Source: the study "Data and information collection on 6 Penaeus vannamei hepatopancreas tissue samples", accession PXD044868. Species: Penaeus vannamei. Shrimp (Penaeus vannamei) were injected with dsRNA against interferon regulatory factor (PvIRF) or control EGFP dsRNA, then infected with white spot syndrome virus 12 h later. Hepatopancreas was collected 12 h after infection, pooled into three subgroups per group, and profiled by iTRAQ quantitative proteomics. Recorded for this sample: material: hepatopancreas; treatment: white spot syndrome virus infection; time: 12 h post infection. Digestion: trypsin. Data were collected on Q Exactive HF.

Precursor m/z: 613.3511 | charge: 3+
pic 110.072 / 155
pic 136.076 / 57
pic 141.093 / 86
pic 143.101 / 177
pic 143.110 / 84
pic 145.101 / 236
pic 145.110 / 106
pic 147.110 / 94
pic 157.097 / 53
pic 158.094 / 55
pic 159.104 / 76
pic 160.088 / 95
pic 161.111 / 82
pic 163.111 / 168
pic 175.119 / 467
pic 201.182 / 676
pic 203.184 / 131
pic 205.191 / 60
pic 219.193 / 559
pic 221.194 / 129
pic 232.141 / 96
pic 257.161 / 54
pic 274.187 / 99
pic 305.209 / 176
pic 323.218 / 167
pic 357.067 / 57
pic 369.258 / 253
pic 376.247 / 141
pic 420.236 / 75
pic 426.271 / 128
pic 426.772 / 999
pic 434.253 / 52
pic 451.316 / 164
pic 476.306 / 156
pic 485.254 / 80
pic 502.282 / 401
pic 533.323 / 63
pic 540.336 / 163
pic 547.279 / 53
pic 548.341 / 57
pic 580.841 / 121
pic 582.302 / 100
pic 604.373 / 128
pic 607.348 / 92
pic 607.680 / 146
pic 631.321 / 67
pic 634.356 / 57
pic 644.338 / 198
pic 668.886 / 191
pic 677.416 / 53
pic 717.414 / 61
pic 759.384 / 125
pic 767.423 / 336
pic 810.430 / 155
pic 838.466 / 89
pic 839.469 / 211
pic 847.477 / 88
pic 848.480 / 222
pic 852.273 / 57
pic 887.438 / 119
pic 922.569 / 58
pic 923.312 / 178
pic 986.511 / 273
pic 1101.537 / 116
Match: (itraq8)-K(itraq8)DVQQEPMVR
Conf.: 99%
Molecular formula: C65[13C]14H136N22[15N]2O23S
Calculated monoisotopic mass: 1837.0341 Da
Precursor mass error: -1.4 ppm
Matched intensity: 40%
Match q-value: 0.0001
Taxon: Penaeus vannamei
Order taken from the database: none
Fragment ions: 426.772 (b2²⁺) | 175.119 (y1) | 502.282 (y4) | 986.511 (y8) | 369.258 (b1²⁺) | 668.886 (b6²⁺) | 540.336 (b4²⁺) | 476.306 (b3²⁺) | 607.680 (p-NH3³⁺) | 604.373 (b5²⁺) | 759.384 (y6) | 887.438 (y7) | 1101.537 (y9) | 274.187 (y2) | 607.348 (p-H2O³⁺) | 485.254 (y4-NH3) | 631.321 (y5) | 717.414 (b7²⁺) | 158.094 (y1-NH3) | 257.161 (y2-NH3)